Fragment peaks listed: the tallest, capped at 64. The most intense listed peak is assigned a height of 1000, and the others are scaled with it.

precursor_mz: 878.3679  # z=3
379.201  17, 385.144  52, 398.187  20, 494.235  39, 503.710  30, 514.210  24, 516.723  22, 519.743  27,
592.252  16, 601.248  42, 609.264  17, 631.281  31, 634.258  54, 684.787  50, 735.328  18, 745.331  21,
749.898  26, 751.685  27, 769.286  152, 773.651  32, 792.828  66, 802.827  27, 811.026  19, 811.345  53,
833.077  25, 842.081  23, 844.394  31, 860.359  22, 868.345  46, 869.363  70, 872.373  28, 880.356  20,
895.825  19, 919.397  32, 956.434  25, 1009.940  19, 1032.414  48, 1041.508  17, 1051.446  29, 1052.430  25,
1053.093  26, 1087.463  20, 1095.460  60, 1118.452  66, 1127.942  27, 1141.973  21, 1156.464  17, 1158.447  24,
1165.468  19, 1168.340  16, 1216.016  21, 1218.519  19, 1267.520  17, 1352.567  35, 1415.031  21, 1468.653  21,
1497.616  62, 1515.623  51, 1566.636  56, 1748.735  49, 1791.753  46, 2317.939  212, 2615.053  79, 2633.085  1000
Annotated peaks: 379.201 y3 +GFR, 494.235 y4 +D, 609.264 y5 +D, 769.286 y6 +C(+57.02), 385.144 y6(2+), 868.345 y7 +V, 1118.452 y9 +SY, 1051.446 y18(2+), 2317.939 y20 +ES, 1216.016 y21(2+) +I, 1267.520 b12, 634.258 b12(2+), 684.787 b13(2+) +T, 1515.623 b14 +F, 1127.942 b20(2+), 1156.464 b21(2+) +G, 514.210 b5-H2O, 601.248 b6-H2O, 1497.616 b14-H2O, 792.828 b15-H2O(2+), 872.373 prec-H2O(3+), 2633.085 prec
Peptide candidates: {"DSIESSSHEHGTTFSYVC(+57.02)DDGFR": "confident, 99%"}
PTMs: carbamidomethylation on C18; Elemental formula: C110H157N31O43S; Theoretical neutral mass: 2632.0772 Da; Intensity explained: 62%; Bond coverage: 12 of 22; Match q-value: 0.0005; Protein match: Complement factor H (Cfh, P06909); Location: 889-911; Species: Mus musculus; Precursor neutral mass: 2632.082 Da

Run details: The sample is from Mus musculus. Digestion: trypsin. These spectra were measured on timsTOF Pro. Note that fragments of known charge are reported as if singly charged.